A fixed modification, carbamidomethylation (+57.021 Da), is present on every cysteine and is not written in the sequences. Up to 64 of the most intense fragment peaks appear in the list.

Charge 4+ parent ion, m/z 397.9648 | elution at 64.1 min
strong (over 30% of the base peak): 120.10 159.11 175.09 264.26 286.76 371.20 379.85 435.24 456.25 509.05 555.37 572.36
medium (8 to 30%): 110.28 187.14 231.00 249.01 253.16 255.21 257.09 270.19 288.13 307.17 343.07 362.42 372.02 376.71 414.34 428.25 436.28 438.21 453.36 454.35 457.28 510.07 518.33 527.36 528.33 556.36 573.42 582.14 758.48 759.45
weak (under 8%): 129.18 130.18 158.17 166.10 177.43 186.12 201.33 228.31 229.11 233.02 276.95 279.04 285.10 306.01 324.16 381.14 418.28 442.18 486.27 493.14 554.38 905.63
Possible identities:
* LREGVEFWHFLR (99%)
Modifications: none
Precursor mass error: -0.6 ppm
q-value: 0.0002
Order not shown by the fragments: L1-R2, E3-G4
Peak identities:
imm F 120.10
y1-NH3 158.17
imm W 159.11
y1 175.09
b2-NH3 253.16
b2 270.19
y4++ 286.76
y2 288.13
b6++ 343.07
a3 371.20
y5++ 379.85
b3-H2O 381.14
y3-NH3 418.28
a4 428.25
y3 435.24
y3 isotope 436.28
b4-H2O 438.21
y6++ 453.36
b4 456.25
b4 isotope 457.28
b8++ or y7-H2O++ 509.05
a5 527.36
y4-H2O 554.38
b5 555.37
b5 isotope 556.36
y4 572.36
y4 isotope 573.42
y5 758.48

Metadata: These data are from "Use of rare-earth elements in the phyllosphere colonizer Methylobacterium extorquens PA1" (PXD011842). The sample was sourced from Methylorubrum extorquens PA1. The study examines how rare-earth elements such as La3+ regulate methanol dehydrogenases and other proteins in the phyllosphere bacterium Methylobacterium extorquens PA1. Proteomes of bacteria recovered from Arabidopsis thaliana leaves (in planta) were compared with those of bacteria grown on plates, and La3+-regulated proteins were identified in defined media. Conditions of this sample: strain: PA1; material: bacterial cells. The digestion used trypsin. Tandem mass spectra were obtained on Orbitrap Fusion by means of HCD fragmentation. Fragment m/z values are accurate only to about 0.5.